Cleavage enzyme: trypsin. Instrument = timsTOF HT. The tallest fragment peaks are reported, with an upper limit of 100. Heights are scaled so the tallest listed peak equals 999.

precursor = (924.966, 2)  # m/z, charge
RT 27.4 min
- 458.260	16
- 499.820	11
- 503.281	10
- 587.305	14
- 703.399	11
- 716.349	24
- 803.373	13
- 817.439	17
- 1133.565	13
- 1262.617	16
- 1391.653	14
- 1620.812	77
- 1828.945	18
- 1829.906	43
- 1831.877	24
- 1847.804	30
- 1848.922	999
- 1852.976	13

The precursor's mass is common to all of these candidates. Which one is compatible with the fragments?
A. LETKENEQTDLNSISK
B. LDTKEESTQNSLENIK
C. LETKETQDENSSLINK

Candidate B. Matches among the b and y ions: 0 for A, 11 for B and 0 for C.

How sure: 99%
Peak labels: 503.281 (y(4)) | 703.399 (y(6)) | 817.439 (y(7)) | 1133.565 (y(10)) | 1262.617 (y(11)) | 1391.653 (y(12)) | 1620.812 (y(14)) | 458.260 (b(4)) | 587.305 (b(5)) | 716.349 (b(6)) | 803.373 (b(7)) | 1848.922 (precursor)